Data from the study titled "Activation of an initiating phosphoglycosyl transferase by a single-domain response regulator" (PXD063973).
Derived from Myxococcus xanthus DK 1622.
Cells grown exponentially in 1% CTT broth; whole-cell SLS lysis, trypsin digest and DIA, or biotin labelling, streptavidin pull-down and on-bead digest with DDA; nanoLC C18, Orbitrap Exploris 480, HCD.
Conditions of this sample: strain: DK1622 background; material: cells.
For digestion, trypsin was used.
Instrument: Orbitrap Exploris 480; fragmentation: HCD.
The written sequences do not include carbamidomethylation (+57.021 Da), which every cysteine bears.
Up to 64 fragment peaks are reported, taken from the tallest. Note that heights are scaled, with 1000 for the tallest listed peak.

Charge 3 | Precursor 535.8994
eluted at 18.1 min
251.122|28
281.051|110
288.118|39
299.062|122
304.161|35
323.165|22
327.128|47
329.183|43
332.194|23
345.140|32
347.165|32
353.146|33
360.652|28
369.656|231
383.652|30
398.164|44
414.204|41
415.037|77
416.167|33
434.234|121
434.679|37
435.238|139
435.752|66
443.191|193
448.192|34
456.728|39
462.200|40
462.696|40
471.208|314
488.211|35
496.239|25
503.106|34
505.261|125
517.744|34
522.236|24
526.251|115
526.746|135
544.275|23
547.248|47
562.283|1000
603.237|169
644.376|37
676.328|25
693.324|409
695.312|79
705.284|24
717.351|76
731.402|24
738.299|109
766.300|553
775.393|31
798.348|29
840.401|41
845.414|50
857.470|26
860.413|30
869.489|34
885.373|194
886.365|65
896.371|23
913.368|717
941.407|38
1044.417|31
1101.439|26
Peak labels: 505.261 = y5, 562.283 = y6, 693.324 = y7, 347.165 = y7²⁺, 840.401 = y8, 695.312 = y12²⁺, 488.211 = b4, 603.237 = b5, 766.300 = b6, 383.652 = b6²⁺, 913.368 = b7, 1044.417 = b8, 1101.439 = b9, 329.183 = y3-H2O, 544.275 = y6-H2O, 885.373 = a7, 288.118 = internal ASE, 345.140 = internal GASE
Ranking: {"DTDRDYFMGASEAK": "99%"}
Formula: C67H100N18O26S | Precursor error: -0.8 ppm | Intensity explained: 55% | From protein: ATP-dependent Clp protease proteolytic subunit 1 (clpP1, Q1DAT0)